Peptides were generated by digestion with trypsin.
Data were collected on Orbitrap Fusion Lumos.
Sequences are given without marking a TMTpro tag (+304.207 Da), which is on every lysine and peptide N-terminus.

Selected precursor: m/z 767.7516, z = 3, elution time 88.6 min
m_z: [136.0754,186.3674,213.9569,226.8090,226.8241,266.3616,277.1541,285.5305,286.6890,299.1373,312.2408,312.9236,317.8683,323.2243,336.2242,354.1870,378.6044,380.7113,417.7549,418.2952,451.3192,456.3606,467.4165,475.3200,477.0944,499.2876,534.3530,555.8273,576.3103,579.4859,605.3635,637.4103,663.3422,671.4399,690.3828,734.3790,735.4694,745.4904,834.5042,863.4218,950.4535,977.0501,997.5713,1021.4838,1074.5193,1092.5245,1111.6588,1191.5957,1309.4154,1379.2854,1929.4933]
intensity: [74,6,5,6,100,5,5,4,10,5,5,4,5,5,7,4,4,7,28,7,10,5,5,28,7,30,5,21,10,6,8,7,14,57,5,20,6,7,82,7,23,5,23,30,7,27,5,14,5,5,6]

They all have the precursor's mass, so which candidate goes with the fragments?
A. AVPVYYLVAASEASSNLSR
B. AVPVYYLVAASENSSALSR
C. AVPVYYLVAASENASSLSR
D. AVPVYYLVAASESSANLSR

Candidate A. Series b and y, matched ions: 12 for A, 10 for B, 10 for C and 10 for D.

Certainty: confident
Assignments: y5 576.3103, y6 663.3422, y7 734.3790, y8 863.4218, y9 950.4535, y10 1021.4838, y11 1092.5245, y12 1191.5957, b2 475.3200, b4 671.4399, b5 834.5042, b6 997.5713, y11-H2O 1074.5193, internal-YL 277.1541, immonium Y 136.0754